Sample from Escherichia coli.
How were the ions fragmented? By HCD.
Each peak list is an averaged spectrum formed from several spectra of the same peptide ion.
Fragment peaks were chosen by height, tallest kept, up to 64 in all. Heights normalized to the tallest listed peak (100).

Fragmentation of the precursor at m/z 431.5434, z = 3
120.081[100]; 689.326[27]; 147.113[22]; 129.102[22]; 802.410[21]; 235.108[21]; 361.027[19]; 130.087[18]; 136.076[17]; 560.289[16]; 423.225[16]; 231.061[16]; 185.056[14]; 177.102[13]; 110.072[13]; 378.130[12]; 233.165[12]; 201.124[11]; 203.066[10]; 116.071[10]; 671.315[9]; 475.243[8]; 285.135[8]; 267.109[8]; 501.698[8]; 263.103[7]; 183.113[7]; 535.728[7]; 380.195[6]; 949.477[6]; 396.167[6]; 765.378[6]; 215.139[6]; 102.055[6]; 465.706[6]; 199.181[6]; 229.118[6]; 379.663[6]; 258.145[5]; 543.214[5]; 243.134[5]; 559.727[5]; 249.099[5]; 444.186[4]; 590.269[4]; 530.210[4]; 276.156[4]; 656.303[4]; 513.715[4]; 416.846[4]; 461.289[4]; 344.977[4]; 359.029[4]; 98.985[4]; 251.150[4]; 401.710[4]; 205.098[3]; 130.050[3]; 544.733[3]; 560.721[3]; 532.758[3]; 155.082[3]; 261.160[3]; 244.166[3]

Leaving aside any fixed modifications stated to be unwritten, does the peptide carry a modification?
Nope.

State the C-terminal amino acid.
Lysine, symbol K.

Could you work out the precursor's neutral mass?
A neutral mass of 1291.608 Da follows from (m/z − 1.00728) × 3.

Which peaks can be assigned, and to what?
147.113 → y1 +K
276.156 → y2 +E
423.225 → y3 +F
560.289 → y4 +H
689.326 → y5 +E
802.410 → y6 +I
401.710 → y6²⁺
949.477 → y7 +F
475.243 → y7²⁺
532.758 → y8²⁺ +D
590.269 → y9²⁺ +D
229.118 → b2 +ID
129.102 → y1-H2O
130.087 → y1-NH3
258.145 → y2-H2O
671.315 → y5-H2O
201.124 → a2
203.066 → int. DD-CO
215.139 → int. IE-CO
231.061 → int. DD
233.165 → int. FI-CO
235.108 → int. DF-CO
243.134 → int. IE
249.099 → int. EH-H2O
261.160 → int. FI
263.103 → int. DF
267.109 → int. EH
285.135 → int. HF
378.130 → int. DDF
380.195 → int. IEH
543.214 → int. EHFE
102.055 → imm(E)
110.072 → imm(H)
120.081 → imm(F)

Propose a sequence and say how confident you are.
IDDFIEHFEK (confidence 0.99)

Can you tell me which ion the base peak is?
mz=120.081; ion=imm(F); description=the immonium ion of phenylalanine

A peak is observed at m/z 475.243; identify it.
Peak m/z 475.243 -> y7²⁺: the last 7 residues (FIEHFEK), charge 2+.

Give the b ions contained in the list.
b2.